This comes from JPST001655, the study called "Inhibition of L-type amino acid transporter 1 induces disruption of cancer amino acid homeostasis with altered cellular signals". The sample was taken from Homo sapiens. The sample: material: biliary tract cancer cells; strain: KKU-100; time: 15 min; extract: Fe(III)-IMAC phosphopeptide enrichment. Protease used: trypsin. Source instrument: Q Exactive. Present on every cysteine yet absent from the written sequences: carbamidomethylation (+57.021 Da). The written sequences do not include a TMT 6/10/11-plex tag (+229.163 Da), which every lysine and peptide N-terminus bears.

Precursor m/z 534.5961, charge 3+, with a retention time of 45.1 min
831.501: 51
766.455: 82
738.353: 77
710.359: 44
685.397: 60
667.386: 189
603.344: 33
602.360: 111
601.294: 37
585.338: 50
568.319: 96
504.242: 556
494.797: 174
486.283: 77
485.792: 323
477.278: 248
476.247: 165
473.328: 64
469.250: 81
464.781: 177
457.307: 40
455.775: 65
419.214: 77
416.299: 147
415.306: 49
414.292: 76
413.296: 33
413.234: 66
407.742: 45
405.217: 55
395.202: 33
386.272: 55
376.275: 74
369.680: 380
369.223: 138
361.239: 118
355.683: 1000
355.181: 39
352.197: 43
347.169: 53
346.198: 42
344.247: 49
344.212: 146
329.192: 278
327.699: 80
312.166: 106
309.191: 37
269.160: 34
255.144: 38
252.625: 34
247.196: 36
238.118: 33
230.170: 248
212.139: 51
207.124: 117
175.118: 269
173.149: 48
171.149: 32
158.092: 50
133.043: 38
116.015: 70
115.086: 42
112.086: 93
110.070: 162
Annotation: 175.118 (y(1)) | 329.192 (y(3)) | 344.212 (b(1)) | 504.242 (b(2)) | 601.294 (b(3)) | 738.353 (b(4)) | 369.680 (b(4)^2) | 419.214 (b(5)^2) | 158.092 (y(1)-17) | 312.166 (y(3)-17) | 469.250 (y(5)-98) | 568.319 (y(6)-98) | 667.386 (y(7)-98) | 766.455 (y(8)-98) | 476.247 (a(2)) | 710.359 (a(4)) | 110.070 (H immonium) | 112.086 (R-17 immonium) | 133.043 (C(cam) immonium) | 230.170 (whole tag)
Peptide call: NCPHVVVGT(ph)PGR
Est. probability: 90%
Lower-ranked matches: -
Mods: phosphorylation on T9 | Chemical formula: C62[13C]4H110N20[15N]O21PS | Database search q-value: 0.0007 | Protein's organism: Homo sapiens | Neutral mass: 1600.766 Da | Order taken from the database: V6-T9, P10-G11